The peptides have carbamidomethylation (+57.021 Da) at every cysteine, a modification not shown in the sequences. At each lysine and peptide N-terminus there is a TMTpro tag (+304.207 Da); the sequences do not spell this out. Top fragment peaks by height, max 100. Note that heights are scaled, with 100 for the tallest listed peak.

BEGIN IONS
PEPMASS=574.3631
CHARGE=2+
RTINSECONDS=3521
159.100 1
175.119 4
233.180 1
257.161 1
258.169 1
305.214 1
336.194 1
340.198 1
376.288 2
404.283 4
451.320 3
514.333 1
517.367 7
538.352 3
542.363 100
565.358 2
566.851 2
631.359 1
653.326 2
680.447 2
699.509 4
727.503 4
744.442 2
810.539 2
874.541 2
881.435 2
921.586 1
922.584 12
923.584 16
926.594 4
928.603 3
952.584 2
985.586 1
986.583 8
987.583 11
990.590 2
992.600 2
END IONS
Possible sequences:
1. VLPIM[Oxidation]VR - 90%
Theoretical neutral mass: 1146.7119 Da | Share of listed intensity explained: 63% | Bond coverage: 5 of 6 | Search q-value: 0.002 | From protein: Ral GTPase-activating protein subunit alpha-1 (Ralgapa1, Q6GYP7) | Species: Mus musculus
Ions assigned: {"175.119": "y1", "257.161": "y2-NH3", "305.214": "cleaved tag", "376.288": "a1", "404.283": "b1", "517.367": "b2", "542.363": "prec-CH4SO^2", "565.358": "prec-H2O^2", "631.359": "y5", "680.447": "y6-CH4SO", "699.509": "a4", "727.503": "b4", "744.442": "y6", "810.539": "b5-CH4SO", "874.541": "b5"}

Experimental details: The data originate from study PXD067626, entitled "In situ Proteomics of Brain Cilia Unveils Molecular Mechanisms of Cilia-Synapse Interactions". The analysed material came from Mus musculus. Recorded for this sample: extract: streptavidin-enriched biotinylated proteins; fraction: fraction 10. Proteolysis: trypsin. The method of fragmentation was HCD.